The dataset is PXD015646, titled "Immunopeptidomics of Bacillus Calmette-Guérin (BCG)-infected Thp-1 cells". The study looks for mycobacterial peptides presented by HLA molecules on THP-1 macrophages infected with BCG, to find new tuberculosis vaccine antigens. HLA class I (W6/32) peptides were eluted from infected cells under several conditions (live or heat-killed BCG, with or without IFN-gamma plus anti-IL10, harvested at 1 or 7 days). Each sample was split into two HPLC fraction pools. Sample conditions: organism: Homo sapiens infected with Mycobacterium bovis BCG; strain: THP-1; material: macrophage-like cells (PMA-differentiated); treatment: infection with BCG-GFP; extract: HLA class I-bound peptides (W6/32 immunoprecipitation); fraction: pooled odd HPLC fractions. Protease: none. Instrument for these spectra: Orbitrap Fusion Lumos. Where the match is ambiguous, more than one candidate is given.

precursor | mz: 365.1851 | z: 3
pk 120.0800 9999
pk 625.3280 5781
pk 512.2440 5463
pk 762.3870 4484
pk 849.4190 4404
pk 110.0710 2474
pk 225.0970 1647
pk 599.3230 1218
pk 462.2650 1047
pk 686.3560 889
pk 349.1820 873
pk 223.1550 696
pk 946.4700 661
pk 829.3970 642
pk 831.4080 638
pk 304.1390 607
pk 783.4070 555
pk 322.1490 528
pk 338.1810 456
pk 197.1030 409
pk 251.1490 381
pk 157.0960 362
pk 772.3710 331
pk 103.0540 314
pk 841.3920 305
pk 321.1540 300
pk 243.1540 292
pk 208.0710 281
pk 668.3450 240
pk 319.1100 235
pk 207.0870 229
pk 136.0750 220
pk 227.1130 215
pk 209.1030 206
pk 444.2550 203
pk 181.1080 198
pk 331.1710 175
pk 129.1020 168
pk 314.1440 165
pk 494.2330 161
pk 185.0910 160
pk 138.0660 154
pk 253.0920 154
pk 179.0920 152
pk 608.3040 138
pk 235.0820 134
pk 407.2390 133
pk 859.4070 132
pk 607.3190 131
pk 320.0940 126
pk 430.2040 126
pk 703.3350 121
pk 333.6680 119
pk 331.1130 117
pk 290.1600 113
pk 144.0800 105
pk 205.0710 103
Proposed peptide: FPSHISSRY
Confidence: 0.99
Also possible: none in contention
Chemical formula: C50H72N14O14
Calculated mass: 1092.5352 Da
Intensity explained: 80%
Backbone bonds with an ion: 6 of 8
Order taken from the database: R8-Y9
Labelled peaks: 110.07 -> H immonium, 120.08 -> F immonium, 136.08 -> Y immonium, 157.10 -> internal-PS-CO, 185.09 -> internal-PS, 197.10 -> internal-SH-CO, 207.09 -> internal-SH-H2O, 223.16 -> internal-HI-CO, 225.10 -> internal-SH, 251.15 -> internal-HI, 304.14 -> internal-PSH-H2O, 321.15 -> y2-NH3, 322.15 -> internal-PSH, 331.17 -> internal-SSR, 338.18 -> y2, 444.26 -> internal-ISSR, 494.23 -> y4-H2O, 512.24 -> y4, 607.32 -> y5-H2O, 608.30 -> y5-NH3, 625.33 -> y5, 762.39 -> y6, 831.41 -> y7-H2O, 849.42 -> y7, 946.47 -> y8